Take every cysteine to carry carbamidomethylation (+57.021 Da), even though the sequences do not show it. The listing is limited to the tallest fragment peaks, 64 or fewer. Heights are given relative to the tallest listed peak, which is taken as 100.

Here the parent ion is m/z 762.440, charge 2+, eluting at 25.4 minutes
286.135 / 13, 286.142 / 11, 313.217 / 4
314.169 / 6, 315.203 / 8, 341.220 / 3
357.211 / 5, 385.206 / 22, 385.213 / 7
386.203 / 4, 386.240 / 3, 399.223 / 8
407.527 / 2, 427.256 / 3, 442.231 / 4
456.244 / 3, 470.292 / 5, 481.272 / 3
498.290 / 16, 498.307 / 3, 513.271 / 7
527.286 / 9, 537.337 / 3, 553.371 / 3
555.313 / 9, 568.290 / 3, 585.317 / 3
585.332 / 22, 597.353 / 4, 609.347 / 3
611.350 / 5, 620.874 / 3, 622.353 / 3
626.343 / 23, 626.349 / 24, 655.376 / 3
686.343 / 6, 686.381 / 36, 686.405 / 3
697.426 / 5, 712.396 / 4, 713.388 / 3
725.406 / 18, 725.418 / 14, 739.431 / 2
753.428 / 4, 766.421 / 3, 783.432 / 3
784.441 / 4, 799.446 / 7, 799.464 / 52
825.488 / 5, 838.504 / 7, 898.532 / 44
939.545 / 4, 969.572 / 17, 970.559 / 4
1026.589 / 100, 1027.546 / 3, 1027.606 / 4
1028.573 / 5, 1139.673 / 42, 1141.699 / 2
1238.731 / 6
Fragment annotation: 1026.589 is y12; 799.464 is y9; 898.532 is y10; 1139.673 is y13; 686.381 is y8; 626.349 is b7; 385.206 is b4; 585.332 is y7; 969.572 is y11; 498.290 is b5; 725.418 is b8; 286.142 is b3; 555.313 is b6; 315.203 is y3; 838.504 is b9; 1238.731 is y14; 314.169 is int. DVV; 697.426 is a8; 357.211 is a4; 470.292 is a5; 753.428 is precursor-H2O(2+); 939.545 is b10; 386.240 is y4; 341.220 is int. VIGA; 427.256 is int. DVVI
Rank 1: ADVVIGAVLTAGAAAPK
Chance of being right: 0.99
Also possible: none
Elemental formula: C68H118N18O21
Theoretical neutral mass: 1522.8719 Da
Explained intensity: 70%
Backbone bonds with an ion: 10 of 16
Source protein: Alanine dehydrogenase (B7Z12_01575, A0A258DEA8)
Protein positions: 232-248
Organism: Caulobacter vibrioides
Observed mass: 1522.865 Da

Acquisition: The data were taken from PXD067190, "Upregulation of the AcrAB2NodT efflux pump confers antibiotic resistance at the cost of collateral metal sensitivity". Sample source (organism): Caulobacter vibrioides. Conditions of this sample: material: whole cells (total protein fraction). Digestion of the proteins employed trypsin. Acquisition instrument: timsTOF Pro.